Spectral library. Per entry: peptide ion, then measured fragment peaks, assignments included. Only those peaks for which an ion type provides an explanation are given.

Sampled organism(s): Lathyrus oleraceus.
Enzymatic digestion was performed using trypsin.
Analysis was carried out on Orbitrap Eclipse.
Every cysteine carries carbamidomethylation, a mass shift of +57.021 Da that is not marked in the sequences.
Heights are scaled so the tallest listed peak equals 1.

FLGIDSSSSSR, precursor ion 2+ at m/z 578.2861
86.096,0.091(L/I immonium) 120.081,0.326(F immonium) 143.118,0.067(internal LG-CO) 171.113,0.051(internal LG) 175.119,0.034(y1)
233.165,0.539(a2) 261.160,0.164(b2) 286.140,0.030(internal GID) 318.181,0.186(b3) 399.224,0.022(internal LGID)
436.215,0.026(y4) 523.248,0.054(y5) 610.279,0.230(y6) 707.295,0.025(y7-H2O) 725.305,0.512(y7)
838.389,0.093(y8) 877.397,0.041(y9-H2O) 895.410,1.000(y9) 1008.494,0.052(y10)
How sure: 0.99

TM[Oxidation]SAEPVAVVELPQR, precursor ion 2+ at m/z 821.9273
175.118,0.019(y1) 185.092,0.021(b2-CH4SO) 249.090,0.135(b2) 288.118,0.018(internal SAE) 318.111,0.049(b3-H2O)
336.122,0.071(b3) 383.203,0.024(y3-NH3) 389.149,0.090(b4-H2O) 400.230,0.103(y3) 407.159,0.068(b4)
472.201,0.020(b5-CH4SO) 508.208,0.022(a5) 513.314,0.079(y4) 518.191,0.076(b5-H2O) 536.202,0.086(b5)
554.329,0.021(y10²⁺) 642.356,0.058(y5) 741.426,0.130(y6) 840.492,0.092(y7) 911.529,0.186(y8)
1010.596,0.039(y9) 1107.650,1.000(y10) 1236.693,0.173(y11) 1307.730,0.066(y12) 1394.760,0.169(y13)
How sure: 0.99

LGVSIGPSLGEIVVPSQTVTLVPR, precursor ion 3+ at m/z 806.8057
157.097,0.030(internal GV) 175.118,0.028(y1) 272.171,0.117(y2) 295.140,0.047(internal PSQ-H2O) 313.151,0.030(internal PSQ)
339.203,0.027(b4-H2O) 371.239,0.082(y3) 414.200,0.037(internal PSQT) 484.324,0.037(y4) 513.267,0.031(internal PSQTV)
540.317,0.045(y10-H2O²⁺) 549.319,0.177(y10²⁺) 585.373,0.170(y5) 598.856,0.035(y11²⁺) 599.356,0.039(y11²⁺ isotope)
684.441,0.109(y6) 785.487,0.177(y7) 913.545,0.083(y8) 992.539,0.041(b11-H2O) 1000.577,0.139(y9)
1010.549,0.223(b11) 1079.622,0.068(y10-H2O) 1097.630,1.000(y10) 1105.621,0.065(b12-H2O) 1123.634,0.159(b12)
1196.701,0.091(y11) 1204.693,0.050(b13-H2O) 1222.707,0.066(b13) 1295.767,0.031(y12) 1321.776,0.052(b14)
How sure: 0.99